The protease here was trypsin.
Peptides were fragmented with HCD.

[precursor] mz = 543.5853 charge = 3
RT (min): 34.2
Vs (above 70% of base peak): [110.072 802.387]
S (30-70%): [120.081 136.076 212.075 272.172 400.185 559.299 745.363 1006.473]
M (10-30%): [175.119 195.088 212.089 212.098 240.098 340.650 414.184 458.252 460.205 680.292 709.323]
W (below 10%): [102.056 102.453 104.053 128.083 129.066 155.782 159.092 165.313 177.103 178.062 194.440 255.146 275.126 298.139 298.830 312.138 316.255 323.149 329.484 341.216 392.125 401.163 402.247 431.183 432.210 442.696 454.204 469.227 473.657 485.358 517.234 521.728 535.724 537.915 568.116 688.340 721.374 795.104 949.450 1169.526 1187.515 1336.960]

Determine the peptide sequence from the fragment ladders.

Precursor neutral mass is 1627.734 Da (m/z 543.5853, charge state 3+).

Stepping through the y ions from the C-terminus, beginning from water plus a proton (19.018):
y1 175.119: +156.101 = R
y2 272.172: +97.053 = P
y3 458.252: +186.080 = W
y4 559.299: +101.047 = T
y5 688.340: +129.041 = E
y6 745.363: +57.023 = G
y7 802.387: +57.024 = G
y8 949.450: +147.063 = F
y9 1006.473: +57.023 = G
y10 1169.526: +163.053 = Y
From the final y ion to the full peptide (MH+): 459.22 = an open gap

b series (read from the N-terminus; start 1.007, a proton):
b2 195.088: +194.081 = tentatively G + H, order unknown
b3 323.149: +128.061 = Q
b4 460.205: +137.056 = H
b6 680.292: +220.087 = tentatively G + Y, order unknown

From these steps alone: (194.081 Da)QHYGFGGETWPR.

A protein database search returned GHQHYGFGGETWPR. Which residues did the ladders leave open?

GH weighs 194.080, for the gap of 194.081.
Whole peptide: calculated 1627.728 Da, measured 1627.734.

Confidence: secure, 99%
Fragment matches: {"175.119": "y1", "272.172": "y2", "458.252": "y3", "559.299": "y4", "688.340": "y5", "745.363": "y6", "802.387": "y7", "949.450": "y8", "1006.473": "y9", "1169.526": "y10", "195.088": "b2", "323.149": "b3", "460.205": "b4", "312.138": "b5(2+)", "680.292": "b6", "340.650": "b6(2+)", "414.184": "b7(2+)", "442.696": "b8(2+)", "535.724": "b10(2+)", "255.146": "y2-17", "709.323": "y12-17(2+)", "432.210": "a4", "537.915": "p-17(3+)", "102.056": "imm(E)", "110.072": "imm(H)", "120.081": "imm(F)", "136.076": "imm(Y)", "159.092": "imm(W)"}